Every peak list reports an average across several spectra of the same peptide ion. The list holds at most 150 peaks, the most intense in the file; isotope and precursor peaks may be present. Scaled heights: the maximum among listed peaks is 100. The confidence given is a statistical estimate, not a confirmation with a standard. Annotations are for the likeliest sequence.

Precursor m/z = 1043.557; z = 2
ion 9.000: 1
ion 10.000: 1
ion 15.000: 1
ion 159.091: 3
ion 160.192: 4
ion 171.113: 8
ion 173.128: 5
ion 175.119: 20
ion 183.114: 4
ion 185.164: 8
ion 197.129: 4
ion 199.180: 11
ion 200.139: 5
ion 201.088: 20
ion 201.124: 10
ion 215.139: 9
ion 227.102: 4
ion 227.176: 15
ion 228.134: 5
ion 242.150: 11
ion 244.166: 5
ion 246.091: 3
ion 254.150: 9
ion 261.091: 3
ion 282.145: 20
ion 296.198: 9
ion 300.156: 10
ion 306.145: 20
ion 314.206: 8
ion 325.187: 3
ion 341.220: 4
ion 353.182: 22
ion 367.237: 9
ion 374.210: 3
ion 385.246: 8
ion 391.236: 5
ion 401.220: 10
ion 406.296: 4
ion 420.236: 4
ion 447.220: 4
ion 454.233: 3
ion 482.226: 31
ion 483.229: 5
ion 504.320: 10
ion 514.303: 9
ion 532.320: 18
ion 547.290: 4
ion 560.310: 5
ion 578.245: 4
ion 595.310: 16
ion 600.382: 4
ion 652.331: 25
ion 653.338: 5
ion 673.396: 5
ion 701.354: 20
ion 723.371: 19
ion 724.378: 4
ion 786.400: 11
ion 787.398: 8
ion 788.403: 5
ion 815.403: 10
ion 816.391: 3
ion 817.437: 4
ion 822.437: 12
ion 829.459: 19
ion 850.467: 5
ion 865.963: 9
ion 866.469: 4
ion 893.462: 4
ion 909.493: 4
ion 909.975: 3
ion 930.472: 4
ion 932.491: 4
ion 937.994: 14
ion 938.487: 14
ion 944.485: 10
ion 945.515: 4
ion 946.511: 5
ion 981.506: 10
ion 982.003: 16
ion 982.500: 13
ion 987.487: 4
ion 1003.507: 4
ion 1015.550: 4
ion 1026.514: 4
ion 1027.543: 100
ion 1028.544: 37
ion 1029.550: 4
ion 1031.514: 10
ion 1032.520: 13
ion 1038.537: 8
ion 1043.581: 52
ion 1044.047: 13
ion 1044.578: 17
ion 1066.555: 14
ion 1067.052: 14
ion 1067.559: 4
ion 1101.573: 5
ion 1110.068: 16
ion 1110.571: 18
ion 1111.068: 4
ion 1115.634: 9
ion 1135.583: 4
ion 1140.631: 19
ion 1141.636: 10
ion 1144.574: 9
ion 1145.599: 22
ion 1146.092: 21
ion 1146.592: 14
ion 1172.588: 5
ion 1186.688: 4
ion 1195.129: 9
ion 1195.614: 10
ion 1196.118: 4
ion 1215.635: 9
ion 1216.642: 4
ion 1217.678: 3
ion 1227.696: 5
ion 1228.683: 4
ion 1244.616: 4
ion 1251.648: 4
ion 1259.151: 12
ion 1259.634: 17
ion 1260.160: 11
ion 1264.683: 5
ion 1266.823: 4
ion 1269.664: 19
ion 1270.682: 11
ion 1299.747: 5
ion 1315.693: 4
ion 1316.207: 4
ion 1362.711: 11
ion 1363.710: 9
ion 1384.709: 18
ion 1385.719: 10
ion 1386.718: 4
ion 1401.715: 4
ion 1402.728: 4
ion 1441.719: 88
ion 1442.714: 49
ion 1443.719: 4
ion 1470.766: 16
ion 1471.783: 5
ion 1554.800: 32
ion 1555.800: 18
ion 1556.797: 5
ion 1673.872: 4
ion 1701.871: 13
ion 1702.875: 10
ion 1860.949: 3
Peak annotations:
175.119	y1
199.180	a2
227.176	b2
296.198	b3-H2O
306.145	int. SAF
314.206	b3
367.237	b4-H2O
385.246	b4
447.220	y3
504.320	a5
514.303	b5-H2O
532.320	b5
560.310	y4
673.396	y5
817.437	b8
1027.543	y8
1028.544	y8 13C
1029.550	y8 13C2
1140.631	y9
1141.636	y9 13C
1251.648	y10-H2O
1269.664	y10
1270.682	y10 13C
1384.709	y11
1385.719	y11 13C
1386.718	y11 13C2
1441.719	y12
1442.714	y12 13C
1443.719	y12 13C2
1554.800	y13
1555.800	y13 13C
1556.797	y13 13C2
1701.871	y14
1702.875	y14 13C
Ranked matches:
* ILSAFIGDEIPQEILEE[Methyl]R - 0.50
* ILSAFIGDEIPQEILE[Methyl]ER - 0.45
Protein: Threonine synthase (thrC, P00934); Protein positions: 58-75

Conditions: Sample from Escherichia coli. The fragmentation method was HCD.